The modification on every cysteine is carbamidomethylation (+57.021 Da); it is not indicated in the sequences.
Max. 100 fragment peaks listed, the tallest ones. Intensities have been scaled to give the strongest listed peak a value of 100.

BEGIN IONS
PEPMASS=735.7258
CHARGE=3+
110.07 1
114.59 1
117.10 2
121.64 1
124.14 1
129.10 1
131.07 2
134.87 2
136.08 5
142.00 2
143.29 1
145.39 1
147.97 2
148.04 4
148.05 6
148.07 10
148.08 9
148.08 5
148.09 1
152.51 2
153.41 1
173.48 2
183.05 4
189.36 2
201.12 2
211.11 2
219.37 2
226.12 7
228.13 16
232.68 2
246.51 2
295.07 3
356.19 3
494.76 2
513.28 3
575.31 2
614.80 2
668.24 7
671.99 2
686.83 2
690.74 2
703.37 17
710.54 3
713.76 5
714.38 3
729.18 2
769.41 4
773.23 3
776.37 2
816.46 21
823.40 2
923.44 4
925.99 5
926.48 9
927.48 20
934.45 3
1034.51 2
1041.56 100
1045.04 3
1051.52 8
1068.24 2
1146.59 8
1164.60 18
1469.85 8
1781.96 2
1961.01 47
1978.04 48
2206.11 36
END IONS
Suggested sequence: VQQAELHTGSLPQIQST(fo)ALR 20% / VQQAELHTGSLPQIQS(fo)TALR 15%
Neutral mass: 2204.156 Da
Assigned peaks under the best match: {"H immonium": 110.07, "SL internal": 201.12, "b2-17": 211.11, "PQ internal": 226.12, "b2": 228.13, "b3": 356.19, "y5": 575.31, "y6": 703.37, "y7": 816.46, "y8-17": 927.48, "y9": 1041.56, "y19-17^2": 1045.04, "b10": 1051.52, "b11-18": 1146.59, "b11": 1164.60, "y18-17": 1961.01, "y18": 1978.04}

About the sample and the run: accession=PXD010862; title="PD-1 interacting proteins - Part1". The sample derives from Mus musculus. Sample details: material: CD4+ effector T cells; extract: Strep-Tactin affinity purification of PD-1 complexes. The peptides come from proteins digested with trypsin. Mass spectrometer used: Orbitrap Fusion Lumos. Where isotope peaks gave a fragment's charge, it was converted to its singly charged m/z.